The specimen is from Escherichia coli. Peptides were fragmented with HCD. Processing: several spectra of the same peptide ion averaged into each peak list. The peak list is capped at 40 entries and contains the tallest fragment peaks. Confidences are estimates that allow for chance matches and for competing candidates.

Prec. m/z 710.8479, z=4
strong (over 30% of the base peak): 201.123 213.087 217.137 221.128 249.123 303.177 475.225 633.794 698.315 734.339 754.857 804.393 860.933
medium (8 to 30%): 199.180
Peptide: TVYSTENPDLLVLEFRNDTSAGDGAR
Conf.: probable
Theoretical neutral mass: 2839.3624 Da
Explained intensity: 77%
Ion assignments:
- y3 +GAR, 303.18
- y5 +GD, 475.23
- y8 +TSA, 734.34
- y12²⁺, 633.79
- y13²⁺ +E, 698.32
- y14²⁺ +L, 754.86
- y15²⁺ +V, 804.39
- y16²⁺ +L, 860.93
- b2 +TV, 201.12
- int(PD), 213.09